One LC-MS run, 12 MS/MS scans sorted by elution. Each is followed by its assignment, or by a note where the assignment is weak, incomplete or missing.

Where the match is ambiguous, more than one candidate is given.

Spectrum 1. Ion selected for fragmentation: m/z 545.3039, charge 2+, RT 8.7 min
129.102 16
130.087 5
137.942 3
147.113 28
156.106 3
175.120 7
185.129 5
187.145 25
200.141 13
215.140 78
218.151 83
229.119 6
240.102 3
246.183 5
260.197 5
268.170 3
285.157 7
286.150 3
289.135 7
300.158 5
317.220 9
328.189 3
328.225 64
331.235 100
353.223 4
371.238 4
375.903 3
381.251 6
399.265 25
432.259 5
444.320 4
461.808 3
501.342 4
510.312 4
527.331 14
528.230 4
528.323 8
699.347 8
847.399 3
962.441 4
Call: no reliable match

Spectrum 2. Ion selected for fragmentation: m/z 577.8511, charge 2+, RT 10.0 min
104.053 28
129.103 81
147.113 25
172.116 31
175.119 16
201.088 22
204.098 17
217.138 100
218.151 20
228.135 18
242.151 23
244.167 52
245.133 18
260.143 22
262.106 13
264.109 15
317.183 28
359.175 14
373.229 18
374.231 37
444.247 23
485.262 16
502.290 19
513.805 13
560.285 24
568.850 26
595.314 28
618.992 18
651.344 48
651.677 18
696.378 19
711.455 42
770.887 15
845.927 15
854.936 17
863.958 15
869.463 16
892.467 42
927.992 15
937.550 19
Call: RLELAKPEAK, probability 55%
Labelled peaks:
129.103	y1-18
711.455	b6
568.850	parent-18^2
147.113	y1
444.247	y4
218.151	y2
937.550	b8

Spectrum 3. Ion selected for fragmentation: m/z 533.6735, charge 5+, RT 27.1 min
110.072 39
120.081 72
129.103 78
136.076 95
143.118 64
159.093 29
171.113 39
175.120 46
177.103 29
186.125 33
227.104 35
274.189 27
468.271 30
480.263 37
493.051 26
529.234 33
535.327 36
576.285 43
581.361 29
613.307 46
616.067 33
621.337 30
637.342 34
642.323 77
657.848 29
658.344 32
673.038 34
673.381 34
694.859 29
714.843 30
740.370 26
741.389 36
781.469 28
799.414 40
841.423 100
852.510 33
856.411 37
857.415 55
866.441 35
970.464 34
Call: unidentified

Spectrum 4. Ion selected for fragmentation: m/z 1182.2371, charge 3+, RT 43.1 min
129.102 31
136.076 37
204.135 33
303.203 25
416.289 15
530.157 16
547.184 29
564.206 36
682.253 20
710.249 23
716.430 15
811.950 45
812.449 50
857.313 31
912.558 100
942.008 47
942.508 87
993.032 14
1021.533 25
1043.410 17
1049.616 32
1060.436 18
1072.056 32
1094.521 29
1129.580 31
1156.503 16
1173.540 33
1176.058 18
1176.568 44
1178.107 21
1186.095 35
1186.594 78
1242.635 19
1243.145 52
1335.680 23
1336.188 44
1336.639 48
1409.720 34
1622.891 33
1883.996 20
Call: unknown

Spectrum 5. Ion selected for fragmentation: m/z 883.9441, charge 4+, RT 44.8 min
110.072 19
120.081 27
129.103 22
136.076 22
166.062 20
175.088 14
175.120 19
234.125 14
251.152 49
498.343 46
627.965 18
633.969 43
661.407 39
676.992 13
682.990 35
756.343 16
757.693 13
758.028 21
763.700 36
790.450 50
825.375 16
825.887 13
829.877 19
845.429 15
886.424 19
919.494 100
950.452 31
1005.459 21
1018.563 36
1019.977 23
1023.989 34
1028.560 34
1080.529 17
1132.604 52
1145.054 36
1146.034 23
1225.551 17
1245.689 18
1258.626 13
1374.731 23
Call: no reliable match

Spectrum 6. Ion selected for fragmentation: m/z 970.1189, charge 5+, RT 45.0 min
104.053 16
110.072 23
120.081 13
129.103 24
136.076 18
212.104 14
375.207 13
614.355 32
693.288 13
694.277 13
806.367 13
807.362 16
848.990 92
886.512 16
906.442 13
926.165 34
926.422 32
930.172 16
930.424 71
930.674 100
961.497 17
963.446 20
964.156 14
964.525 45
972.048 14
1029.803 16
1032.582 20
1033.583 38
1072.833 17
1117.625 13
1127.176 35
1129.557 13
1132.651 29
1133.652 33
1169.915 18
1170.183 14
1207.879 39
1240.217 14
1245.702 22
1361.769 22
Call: unknown

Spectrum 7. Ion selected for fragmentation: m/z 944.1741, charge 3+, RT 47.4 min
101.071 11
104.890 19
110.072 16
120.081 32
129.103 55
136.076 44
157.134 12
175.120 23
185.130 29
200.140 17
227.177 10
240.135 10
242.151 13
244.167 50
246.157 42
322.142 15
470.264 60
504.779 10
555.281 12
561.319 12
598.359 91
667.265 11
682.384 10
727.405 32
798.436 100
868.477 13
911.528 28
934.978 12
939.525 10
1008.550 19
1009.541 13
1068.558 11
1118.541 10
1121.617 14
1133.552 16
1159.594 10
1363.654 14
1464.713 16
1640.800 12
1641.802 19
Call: not identified

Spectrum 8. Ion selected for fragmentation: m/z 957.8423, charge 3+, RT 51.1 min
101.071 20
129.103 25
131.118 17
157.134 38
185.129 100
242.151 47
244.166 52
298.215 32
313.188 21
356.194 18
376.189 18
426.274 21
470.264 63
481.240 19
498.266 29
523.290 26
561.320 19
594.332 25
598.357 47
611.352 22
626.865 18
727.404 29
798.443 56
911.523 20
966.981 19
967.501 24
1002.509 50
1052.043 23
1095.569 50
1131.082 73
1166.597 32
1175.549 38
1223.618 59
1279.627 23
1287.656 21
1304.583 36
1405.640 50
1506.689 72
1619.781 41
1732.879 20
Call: not identified

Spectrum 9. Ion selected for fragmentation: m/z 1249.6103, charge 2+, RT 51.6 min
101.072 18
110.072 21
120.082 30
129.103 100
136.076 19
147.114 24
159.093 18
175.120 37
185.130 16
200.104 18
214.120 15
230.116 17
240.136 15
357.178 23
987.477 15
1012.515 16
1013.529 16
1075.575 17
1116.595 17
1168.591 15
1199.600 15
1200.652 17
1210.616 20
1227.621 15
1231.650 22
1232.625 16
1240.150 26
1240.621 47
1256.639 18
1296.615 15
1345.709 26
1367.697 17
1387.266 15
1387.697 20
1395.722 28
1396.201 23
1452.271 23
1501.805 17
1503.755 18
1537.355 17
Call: unknown

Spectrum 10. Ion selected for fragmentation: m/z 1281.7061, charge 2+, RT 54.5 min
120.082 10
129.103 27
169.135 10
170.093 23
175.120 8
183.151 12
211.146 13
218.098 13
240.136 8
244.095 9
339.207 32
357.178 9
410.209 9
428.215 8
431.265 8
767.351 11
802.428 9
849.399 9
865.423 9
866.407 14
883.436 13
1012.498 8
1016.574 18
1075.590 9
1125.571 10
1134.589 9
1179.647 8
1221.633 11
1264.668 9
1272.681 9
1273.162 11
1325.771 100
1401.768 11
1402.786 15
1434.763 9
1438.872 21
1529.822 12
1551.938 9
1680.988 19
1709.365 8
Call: no reliable match

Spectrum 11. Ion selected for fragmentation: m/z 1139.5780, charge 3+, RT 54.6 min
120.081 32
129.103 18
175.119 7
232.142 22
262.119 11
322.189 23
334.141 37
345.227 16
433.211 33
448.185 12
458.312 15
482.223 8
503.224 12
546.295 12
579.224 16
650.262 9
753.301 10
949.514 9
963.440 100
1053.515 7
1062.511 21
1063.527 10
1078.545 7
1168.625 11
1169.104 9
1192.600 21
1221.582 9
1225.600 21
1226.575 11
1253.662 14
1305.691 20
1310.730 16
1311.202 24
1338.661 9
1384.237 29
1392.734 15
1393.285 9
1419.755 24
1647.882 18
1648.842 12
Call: none found

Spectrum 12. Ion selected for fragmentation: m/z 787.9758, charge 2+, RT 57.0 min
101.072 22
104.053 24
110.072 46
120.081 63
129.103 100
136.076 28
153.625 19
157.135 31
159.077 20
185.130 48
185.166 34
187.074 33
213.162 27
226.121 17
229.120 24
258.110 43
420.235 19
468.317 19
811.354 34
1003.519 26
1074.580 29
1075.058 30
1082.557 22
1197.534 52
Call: no confident match

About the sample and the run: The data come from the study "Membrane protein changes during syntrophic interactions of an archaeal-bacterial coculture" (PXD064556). The study covers Nitratidesulfovibrio vulgaris str. Hildenborough and Methanococcus maripaludis S2. Sample details: material: whole cells; medium: CCMA medium, anaerobic, 37 °C; time: stationary phase. The protein sample was treated with trypsin for digestion. Fragmentation by HCD; spectra measured on Orbitrap Exploris 480.